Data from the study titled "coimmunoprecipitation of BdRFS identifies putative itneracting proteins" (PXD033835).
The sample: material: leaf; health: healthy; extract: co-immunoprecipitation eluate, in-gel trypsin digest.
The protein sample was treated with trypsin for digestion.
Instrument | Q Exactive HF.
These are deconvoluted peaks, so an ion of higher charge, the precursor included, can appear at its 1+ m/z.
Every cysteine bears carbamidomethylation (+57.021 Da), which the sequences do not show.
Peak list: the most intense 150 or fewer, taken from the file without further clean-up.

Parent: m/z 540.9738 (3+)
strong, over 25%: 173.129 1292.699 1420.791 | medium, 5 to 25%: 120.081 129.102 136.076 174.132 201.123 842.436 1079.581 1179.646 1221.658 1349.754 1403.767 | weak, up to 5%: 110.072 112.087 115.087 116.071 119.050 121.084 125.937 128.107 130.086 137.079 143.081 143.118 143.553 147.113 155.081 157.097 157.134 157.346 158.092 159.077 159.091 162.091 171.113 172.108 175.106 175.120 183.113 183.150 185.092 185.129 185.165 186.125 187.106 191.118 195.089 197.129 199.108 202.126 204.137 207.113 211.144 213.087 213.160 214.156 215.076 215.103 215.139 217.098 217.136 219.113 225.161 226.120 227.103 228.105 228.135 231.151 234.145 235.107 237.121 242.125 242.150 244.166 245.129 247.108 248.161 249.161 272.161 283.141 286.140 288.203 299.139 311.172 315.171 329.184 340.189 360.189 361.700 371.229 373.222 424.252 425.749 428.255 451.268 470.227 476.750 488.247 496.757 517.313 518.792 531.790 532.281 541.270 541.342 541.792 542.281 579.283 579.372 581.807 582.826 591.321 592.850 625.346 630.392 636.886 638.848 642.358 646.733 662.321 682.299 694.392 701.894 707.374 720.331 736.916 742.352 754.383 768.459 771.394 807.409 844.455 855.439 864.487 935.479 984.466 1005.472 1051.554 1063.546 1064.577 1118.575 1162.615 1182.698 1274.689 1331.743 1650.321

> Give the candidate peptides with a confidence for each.
SIAGIVTERDYLRK (prob. 0.99)

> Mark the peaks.
112.09 Imm-R-17 | 129.10 y1-18 | 130.09 y1-17 | 136.08 Imm-Y | 137.08 Imm-Y M+1 | 143.12 internal GI-28 | 147.11 y1 | 157.13 internal IA-28 | 171.11 internal GI | 173.13 a2 | 174.13 a2 M+1 | 183.11 b2-18 | 185.13 internal IA | 185.17 internal IV-28 | 201.12 b2 | 202.13 b2 M+1 | 213.16 internal IV | 242.15 internal IAG | 244.17 a3 | 272.16 b3 | 311.17 b4-18 | 329.18 b4 | 371.23 internal GIVT | 424.25 b5-18 | 425.75 y6^2 | 531.79 y8-18^2 | 532.28 y8-17^2 | 694.39 y5 | 701.89 y12-18^2 | 1063.55 y8-17 | 1162.62 y9-17 | 1179.65 y9 | 1331.74 y11-18 | 1349.75 y11 | 1403.77 y12-17 | 1420.79 y12

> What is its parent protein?
CBS domain-containing protein (LOC100835895, I1GNK1), residues 105 to 118.

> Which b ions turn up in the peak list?
b2, b3 and b4.